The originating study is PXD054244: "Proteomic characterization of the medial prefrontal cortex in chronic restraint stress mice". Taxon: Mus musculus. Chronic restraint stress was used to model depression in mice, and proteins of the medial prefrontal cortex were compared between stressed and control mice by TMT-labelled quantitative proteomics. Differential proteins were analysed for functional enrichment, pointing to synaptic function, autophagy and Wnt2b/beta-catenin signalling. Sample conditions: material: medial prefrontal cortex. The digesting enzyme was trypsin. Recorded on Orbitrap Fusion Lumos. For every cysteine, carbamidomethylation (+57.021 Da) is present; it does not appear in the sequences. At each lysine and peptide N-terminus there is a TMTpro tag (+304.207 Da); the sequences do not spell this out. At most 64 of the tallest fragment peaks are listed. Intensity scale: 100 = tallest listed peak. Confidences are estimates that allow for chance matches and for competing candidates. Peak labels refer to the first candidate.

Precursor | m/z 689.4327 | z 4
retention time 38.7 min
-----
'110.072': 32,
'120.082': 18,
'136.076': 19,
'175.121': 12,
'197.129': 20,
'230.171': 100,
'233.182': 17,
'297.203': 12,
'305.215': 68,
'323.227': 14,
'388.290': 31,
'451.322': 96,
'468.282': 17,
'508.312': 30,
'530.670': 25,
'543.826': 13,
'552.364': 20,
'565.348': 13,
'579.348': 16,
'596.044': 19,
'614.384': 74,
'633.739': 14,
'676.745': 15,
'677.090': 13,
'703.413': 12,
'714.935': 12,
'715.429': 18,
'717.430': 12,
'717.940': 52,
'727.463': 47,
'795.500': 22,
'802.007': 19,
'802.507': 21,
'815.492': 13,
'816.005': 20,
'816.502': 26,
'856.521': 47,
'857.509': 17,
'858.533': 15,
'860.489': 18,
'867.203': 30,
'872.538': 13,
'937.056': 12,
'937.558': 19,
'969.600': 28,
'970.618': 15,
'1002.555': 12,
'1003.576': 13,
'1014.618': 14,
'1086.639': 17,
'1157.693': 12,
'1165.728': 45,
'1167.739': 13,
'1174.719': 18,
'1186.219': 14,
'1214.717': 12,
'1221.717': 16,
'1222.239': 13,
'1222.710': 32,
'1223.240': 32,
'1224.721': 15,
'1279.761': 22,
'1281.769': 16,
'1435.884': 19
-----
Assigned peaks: 136.076 (immonium Y), 305.215 (cleaved tag), 451.322 (y1), 468.282 (b1), 508.312 (b3^2), 530.670 (b6^3), 543.826 (b4^2), 579.348 (b5^2), 596.044 (b8^3), 614.384 (y2), 633.739 (b9^3), 676.745 (b10^3), 727.463 (y3), 795.500 (b6^2), 856.521 (y4), 969.600 (y5), 1014.618 (b10^2), 1086.639 (b4), 1157.693 (b5), 1165.728 (y7)
Candidates:
1. YKDAAKPVIELYK | 0.99
Mods: only the fixed ones
Monoisotopic mass: 2753.6838 Da
Mass error: +6.5 ppm
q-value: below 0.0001
Observed mass: 2753.702 Da